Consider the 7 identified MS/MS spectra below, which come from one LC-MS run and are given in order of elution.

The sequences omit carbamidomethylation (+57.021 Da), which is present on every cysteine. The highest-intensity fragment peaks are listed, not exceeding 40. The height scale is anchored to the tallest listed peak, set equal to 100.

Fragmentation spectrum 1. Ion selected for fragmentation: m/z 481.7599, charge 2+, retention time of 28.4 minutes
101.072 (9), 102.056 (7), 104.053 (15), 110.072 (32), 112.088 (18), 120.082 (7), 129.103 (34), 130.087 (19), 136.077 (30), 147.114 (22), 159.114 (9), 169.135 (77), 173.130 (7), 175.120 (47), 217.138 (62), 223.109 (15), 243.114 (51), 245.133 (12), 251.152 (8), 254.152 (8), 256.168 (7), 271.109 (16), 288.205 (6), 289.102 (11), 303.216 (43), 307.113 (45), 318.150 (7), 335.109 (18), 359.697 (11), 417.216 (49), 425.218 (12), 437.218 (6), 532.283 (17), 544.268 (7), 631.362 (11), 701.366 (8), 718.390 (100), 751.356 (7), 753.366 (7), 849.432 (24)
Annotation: {"immonium M": 104.053, "immonium R-NH3": 112.088, "y1+": 175.120, "a2+": 217.138, "b2+": 245.133, "y2+": 303.216, "int(MSV)": 318.150, "y6++": 359.697, "y7++": 425.218, "y4+": 532.283, "y5+": 631.362, "y6-NH3+": 701.366, "y6+": 718.390, "y7+": 849.432}
Peptide call: LMSVNDKR
Estimated confidence: 99%
Theoretical neutral mass: 961.5015 Da | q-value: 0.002 | Order taken from the database: N5-D6

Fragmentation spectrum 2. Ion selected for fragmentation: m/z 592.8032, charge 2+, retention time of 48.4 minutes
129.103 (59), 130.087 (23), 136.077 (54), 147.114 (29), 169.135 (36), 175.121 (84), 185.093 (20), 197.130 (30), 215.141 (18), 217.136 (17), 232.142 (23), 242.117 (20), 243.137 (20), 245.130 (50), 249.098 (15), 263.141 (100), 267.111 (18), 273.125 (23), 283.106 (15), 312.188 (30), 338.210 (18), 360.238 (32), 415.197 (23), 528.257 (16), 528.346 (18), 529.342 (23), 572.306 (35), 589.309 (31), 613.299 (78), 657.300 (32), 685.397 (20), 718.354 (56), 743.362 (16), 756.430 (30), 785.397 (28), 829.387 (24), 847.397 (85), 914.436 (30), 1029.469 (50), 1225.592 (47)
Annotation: {"y1+": 175.121, "a2+": 197.130, "b3+": 338.210, "y3+": 360.238, "y7-H2O++": 415.197, "y5+": 589.309, "y6+": 718.354, "y7-H2O+": 829.387, "y7+": 847.397}
Peptide call: (-17.03)-QLIEENDGKR
Estimated confidence: 99%
Theoretical neutral mass: 1183.5833 Da | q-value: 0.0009 | Order taken from the database: Q1-I3, N6-D7, G8-K9

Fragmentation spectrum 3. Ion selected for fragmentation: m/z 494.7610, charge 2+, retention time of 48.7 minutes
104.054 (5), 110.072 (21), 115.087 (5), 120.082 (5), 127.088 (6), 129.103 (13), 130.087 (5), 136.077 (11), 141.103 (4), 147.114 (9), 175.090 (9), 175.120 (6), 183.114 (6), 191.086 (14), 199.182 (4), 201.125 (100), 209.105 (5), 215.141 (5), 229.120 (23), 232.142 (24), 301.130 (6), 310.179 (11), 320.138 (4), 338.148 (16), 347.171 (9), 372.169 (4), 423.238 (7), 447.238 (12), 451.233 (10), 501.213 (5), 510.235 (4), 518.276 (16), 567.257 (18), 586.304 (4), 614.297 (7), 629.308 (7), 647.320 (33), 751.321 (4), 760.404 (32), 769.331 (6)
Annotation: {"immonium H": 110.072, "y1-H2O+": 129.103, "y1-NH3+": 130.087, "immonium Y": 136.077, "y1+": 147.114, "a2+": 201.125, "int(AH)": 209.105, "b2+": 229.120, "int(HY)": 301.130, "y2+": 310.179, "int(EAH-H2O)": 320.138, "int(EAH)": 338.148, "int(AHY)": 372.169, "y3+": 447.238, "int(IEAH)": 451.233, "int(EAHY)": 501.213, "y4+": 518.276, "y5-H2O+": 629.308, "y5+": 647.320, "y6+": 760.404}
Peptide call: DLIEAHYK
Estimated confidence: 99%
Theoretical neutral mass: 987.5025 Da | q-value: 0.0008 | Order taken from the database: D1-L2

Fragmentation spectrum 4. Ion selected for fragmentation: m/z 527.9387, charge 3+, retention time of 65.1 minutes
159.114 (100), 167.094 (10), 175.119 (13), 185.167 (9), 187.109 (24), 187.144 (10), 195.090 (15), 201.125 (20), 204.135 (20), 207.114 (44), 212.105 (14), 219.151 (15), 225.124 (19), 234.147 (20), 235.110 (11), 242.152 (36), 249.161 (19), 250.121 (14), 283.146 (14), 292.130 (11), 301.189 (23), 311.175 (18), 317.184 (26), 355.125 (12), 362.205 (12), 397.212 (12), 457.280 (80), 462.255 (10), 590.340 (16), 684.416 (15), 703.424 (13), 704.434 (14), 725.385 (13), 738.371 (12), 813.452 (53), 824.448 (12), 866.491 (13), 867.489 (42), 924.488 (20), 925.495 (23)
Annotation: {"a2+": 207.114, "y2+": 234.147, "b2+": 235.110, "y3+": 397.212, "y6+": 725.385, "y7+": 824.448, "y8+": 925.495}
Peptide call: YADIGHTVSLQYSK
Estimated confidence: 90%
Theoretical neutral mass: 1580.7835 Da | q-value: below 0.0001 | From protein: Uridine 5'-monophosphate synthase (692850, Q2F642) | Order taken from the database: Y1-A2, D3-H6, S9-Q11, S13-K14

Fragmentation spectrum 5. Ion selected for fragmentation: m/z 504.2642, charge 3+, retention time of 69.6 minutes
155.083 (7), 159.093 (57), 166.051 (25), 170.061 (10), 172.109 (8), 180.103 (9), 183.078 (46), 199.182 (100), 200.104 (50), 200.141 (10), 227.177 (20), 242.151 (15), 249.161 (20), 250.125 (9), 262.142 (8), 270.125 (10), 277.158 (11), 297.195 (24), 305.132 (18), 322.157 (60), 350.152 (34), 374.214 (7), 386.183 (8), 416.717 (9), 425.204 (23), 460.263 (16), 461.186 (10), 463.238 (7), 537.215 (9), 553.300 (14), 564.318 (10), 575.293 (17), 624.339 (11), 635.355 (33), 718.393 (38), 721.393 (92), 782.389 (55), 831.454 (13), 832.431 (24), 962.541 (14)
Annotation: {"immonium W": 159.093, "a2+": 172.109, "b2-NH3+": 183.078, "b2+": 200.104, "y2+": 262.142, "y4++": 277.158, "int(PAK)": 297.195, "b3+": 386.183, "y7-NH3++": 416.717, "y3+": 425.204, "int(WYL)": 463.238, "y4+": 553.300, "y5+": 624.339, "y6+": 721.393, "y7-H2O+": 831.454, "y7-NH3+": 832.431, "y8+": 962.541}
Peptide call: AQWYLQPAKYDK
Estimated confidence: 99%
Theoretical neutral mass: 1509.7616 Da | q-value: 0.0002 | Order taken from the database: A1-Q2, L5-Q6, D11-K12
Probable second peptide in the scan: LIM(+15.99)AGNFVK (2+), giving b2+ 227.177, b3+ 374.214, y5+ 564.318, y6+ 635.355, y7+ 782.389

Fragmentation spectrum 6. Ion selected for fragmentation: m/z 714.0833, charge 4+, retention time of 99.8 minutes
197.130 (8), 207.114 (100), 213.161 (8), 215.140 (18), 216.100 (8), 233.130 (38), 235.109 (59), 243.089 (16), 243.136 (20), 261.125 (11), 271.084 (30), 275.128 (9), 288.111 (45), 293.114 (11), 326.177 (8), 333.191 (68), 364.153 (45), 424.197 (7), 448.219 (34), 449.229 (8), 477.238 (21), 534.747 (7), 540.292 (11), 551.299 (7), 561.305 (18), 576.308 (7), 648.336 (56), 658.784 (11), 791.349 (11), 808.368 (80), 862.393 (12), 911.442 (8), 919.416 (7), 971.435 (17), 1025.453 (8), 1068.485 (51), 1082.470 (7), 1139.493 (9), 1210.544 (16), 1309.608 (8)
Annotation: {"a2+": 207.114, "int(LV)": 213.161, "int(EL-CO)": 215.140, "y4-NH3++": 216.100, "int(PY-CO)": 233.130, "b2+": 235.109, "int(EL)": 243.136, "int(PY)": 261.125, "int(YE)": 293.114, "y3+": 333.191, "b3+": 364.153, "int(TGHQ)": 424.197, "y4+": 448.219, "b4+": 477.238, "y9++": 534.747, "y5+": 561.305, "b5+": 576.308, "y6+": 648.336, "y7-NH3+": 791.349, "y7+": 808.368, "y8+": 971.435, "y9+": 1068.485}
Peptide call: AYELVANYFTGHQYQPYCSIDGTR
Estimated confidence: 90%
Theoretical neutral mass: 2852.2864 Da | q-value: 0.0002 | Order taken from the database: A1-Y2, A6-Q15, G22-R24

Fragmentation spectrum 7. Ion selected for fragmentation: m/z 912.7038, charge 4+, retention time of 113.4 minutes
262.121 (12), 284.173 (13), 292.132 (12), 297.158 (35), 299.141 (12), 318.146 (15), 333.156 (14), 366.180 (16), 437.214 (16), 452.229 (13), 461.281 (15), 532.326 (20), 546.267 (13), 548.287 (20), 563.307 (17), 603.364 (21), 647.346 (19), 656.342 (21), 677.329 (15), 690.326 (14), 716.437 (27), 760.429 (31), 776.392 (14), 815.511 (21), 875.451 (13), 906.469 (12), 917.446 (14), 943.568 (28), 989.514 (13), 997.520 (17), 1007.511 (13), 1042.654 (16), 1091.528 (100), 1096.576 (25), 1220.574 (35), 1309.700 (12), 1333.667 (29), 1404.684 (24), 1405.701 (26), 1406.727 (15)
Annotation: {"y2+": 284.173, "int(PAQ)": 297.158, "int(AFN)": 333.156, "y9++": 546.267, "y4+": 548.287, "y5+": 677.329, "b7+": 760.429, "y6+": 776.392, "y9+": 1091.528, "y10+": 1220.574, "y11+": 1333.667, "y12+": 1404.684}
Peptide call: ILVESFAPAQSAYYTAAFNAQALEPSMVETYHK
Estimated confidence: 90%
Theoretical neutral mass: 3646.7654 Da | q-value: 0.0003 | From protein: Glutathione S-transferase omega 1 (692819, Q2F689) | Order taken from the database: I1-A7, P8-Q21, P25-M27, T30-Y31, H32-K33
Probable second peptide in the scan: TSFELTNLTPATEYQVQVIAAGTVGK (3+), giving y8+ 716.437, y10+ 943.568, b9+ 1007.511, b13+ 1405.701

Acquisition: Derived from Bombyx mori. Experimental condition: material: whole animal; time: egg, freshly laid (white); stage: egg. Digestion of the proteins employed trypsin. The instrument was Orbitrap Exploris 480, and the fragmentation method was HCD.